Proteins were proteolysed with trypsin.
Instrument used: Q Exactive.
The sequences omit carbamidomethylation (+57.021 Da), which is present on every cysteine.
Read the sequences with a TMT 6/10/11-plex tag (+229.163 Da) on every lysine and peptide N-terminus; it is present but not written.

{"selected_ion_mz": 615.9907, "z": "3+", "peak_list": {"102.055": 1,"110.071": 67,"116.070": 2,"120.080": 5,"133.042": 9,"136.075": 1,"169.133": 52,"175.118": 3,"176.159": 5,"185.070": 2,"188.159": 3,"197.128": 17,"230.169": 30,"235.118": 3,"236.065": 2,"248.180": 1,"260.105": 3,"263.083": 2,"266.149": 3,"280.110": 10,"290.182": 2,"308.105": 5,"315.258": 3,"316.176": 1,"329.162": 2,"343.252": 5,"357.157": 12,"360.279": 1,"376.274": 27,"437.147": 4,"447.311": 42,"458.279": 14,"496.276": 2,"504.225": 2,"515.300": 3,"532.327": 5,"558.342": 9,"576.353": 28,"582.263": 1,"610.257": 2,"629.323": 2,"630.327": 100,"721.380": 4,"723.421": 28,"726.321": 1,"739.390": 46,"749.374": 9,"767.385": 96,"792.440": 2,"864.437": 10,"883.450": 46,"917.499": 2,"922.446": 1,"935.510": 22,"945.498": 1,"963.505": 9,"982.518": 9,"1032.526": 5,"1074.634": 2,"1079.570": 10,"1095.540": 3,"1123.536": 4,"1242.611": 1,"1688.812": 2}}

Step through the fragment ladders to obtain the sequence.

Precursor m/z = 615.9907, charge = 3+, neutral mass = 1844.950 Da.

The y series goes from the C-terminus, and its starting value is water plus a proton (19.018):
y1 376.274: +357.256 = K(+229.16)
y2 447.311: +71.037 = A
y3 576.353: +129.042 = E
y4 723.421: +147.068 = F
y5 883.450: +160.029 = C(+57.02)
y6 982.518: +99.068 = V
y7 1079.570: +97.052 = P
Taking the last y ion from MH+ leaves 766.39 = a gap of unknown composition

b series read N-terminus first; origin at a proton (1.007):
b1 343.252: +342.245 = L/I with the terminal +229.16
b2 458.279: +115.027 = perhaps D
b3 515.300: +57.021 = G
b4 630.327: +115.027 = D
b5 767.385: +137.058 = H
b6 864.437: +97.052 = P
b7 963.505: +99.068 = V
b8 1123.536: +160.031 = C(+57.02)

What the steps support is L[115.027]GDHPVCFEAK; they leave the rest open. Mass does not tell L from I, so L stands for either.

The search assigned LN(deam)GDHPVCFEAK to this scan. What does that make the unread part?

115.027 Da is N(deam), whose residues add up to 115.027.
Whole peptide: calculated 1844.950 Da, measured 1844.950.

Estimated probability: 0.99
Marked peaks:
m/z 376.27: y1
m/z 447.31: y2
m/z 576.35: y3
m/z 723.42: y4
m/z 883.45: y5
m/z 982.52: y6
m/z 1079.57: y7
m/z 343.25: b1
m/z 458.28: b2
m/z 515.30: b3
m/z 630.33: b4
m/z 767.39: b5
m/z 864.44: b6
m/z 963.51: b7
m/z 1123.54: b8
m/z 558.34: y3-18
m/z 749.37: b5-18
m/z 945.50: b7-18
m/z 315.26: a1
m/z 739.39: a5
m/z 935.51: a7
m/z 1095.54: a8
m/z 169.13: PV-28 internal
m/z 197.13: PV internal
m/z 235.12: HP internal
m/z 260.11: VC internal
m/z 280.11: CF-28 internal
m/z 308.11: CF internal
m/z 357.16: PVC internal
m/z 437.15: CFE internal
m/z 504.23: PVCF internal
m/z 102.06: immonium E
m/z 110.07: immonium H
m/z 120.08: immonium F
m/z 133.04: immonium C(cam)
m/z 230.17: tag ion